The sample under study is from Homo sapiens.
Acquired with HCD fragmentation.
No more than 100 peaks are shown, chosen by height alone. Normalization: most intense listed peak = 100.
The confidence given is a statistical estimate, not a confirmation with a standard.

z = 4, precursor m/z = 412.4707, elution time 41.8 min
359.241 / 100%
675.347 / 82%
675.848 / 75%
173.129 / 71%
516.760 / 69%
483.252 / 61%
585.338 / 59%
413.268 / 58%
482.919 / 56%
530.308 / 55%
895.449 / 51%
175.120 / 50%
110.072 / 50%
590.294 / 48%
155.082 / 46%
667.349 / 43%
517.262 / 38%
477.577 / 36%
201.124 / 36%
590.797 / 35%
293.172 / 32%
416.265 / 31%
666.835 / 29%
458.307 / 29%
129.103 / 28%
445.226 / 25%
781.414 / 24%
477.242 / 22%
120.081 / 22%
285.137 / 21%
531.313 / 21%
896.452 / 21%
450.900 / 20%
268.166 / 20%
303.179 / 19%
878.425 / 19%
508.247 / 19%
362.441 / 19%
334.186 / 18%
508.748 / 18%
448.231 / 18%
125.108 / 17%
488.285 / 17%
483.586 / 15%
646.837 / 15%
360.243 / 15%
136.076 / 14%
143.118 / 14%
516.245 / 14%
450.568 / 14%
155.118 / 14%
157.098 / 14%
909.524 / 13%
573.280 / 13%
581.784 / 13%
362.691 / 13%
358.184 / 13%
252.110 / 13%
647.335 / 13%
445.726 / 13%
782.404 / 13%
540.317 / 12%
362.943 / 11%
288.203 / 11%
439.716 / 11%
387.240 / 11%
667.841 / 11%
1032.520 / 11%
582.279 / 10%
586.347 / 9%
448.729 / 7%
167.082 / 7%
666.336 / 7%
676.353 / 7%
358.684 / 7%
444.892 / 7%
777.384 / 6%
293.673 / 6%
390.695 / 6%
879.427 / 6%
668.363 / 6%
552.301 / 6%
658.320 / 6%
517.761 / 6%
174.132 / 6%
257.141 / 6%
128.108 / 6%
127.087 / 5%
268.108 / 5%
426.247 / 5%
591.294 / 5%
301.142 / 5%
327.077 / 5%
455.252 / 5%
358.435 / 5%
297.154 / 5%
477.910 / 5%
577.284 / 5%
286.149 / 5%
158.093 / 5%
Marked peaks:
110.07 → immonium H
120.08 → immonium F
127.09 → int(PG-28)
155.08 → int(PG)
158.09 → y1-17
173.13 → a2
174.13 → a2+i
175.12 → y1
201.12 → b2
252.11 → int(HN)
257.14 → y4-17^2
268.17 → int(PGL)
285.14 → int(FH)
286.15 → y2-17
303.18 → y2
334.19 → y5^2
362.44 → y12^4
362.69 → y12^4+i
362.94 → y12^4+2i
416.27 → y3
439.72 → y7-17^2
448.23 → y7^2
448.73 → y7^2+i
450.57 → y11^3
450.90 → y11^3+i
482.92 → y12^3
483.25 → y12^3+i
483.59 → y12^3+2i
508.25 → y8-17^2
508.75 → y8-17^2+i
516.76 → y8^2
517.26 → y8^2+i
517.76 → y8^2+2i
530.31 → y4
531.31 → y4+i
581.78 → y9-17^2
590.29 → y9^2
590.80 → y9^2+i
591.29 → y9^2+2i
646.84 → y10^2
647.34 → y10^2+i
666.34 → int(PGLFHN)
666.84 → y11-17^2
675.35 → y11^2
675.85 → y11^2+i
676.35 → y11^2+2i
781.41 → y6
878.43 → y7-17
879.43 → y7-17+i
895.45 → y7
896.45 → y7+i
1032.52 → y8
Candidate sequences:
1) LSPGLFHNNHNLQR (prob. 99%)
Bonds covered: 12 of 13; Order not shown by the fragments: L1-S2